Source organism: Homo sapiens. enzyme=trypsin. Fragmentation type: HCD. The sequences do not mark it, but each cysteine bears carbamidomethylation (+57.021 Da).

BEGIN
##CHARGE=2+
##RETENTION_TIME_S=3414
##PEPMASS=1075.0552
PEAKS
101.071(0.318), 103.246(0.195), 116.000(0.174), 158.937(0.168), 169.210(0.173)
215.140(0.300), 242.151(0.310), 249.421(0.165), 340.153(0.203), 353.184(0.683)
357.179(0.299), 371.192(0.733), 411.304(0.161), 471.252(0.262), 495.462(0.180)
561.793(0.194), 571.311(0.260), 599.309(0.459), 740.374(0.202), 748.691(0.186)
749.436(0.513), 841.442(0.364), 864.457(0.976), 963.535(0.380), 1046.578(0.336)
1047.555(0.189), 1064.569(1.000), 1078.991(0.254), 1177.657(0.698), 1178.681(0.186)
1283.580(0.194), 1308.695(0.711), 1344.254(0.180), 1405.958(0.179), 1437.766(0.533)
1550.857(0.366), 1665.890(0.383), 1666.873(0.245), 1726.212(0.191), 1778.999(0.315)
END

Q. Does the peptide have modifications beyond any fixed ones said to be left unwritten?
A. Yes - deamidation on N12.

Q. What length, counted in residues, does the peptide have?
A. Length: 18 residues.

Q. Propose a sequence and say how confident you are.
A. EIQLDLEMITVN[Deamidated]TVINFR
Confidence in the match: 90%

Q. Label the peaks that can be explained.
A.
749.436 → y6
864.457 → y7
963.535 → y8
1064.569 → y9
1177.657 → y10
1308.695 → y11
1437.766 → y12
371.192 → b3
599.309 → b5
841.442 → b7
1046.578 → y9-H2O
1047.555 → y9-NH3
353.184 → b3-H2O
215.140 → a2
571.311 → a5
242.151 → int. IQ
357.179 → int. QLD
101.071 → imm(Q)

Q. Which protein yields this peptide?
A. Fibulin-5 (FBLN5, Q9UBX5), residues 415 to 432.

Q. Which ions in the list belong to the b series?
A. b3, b5 and b7.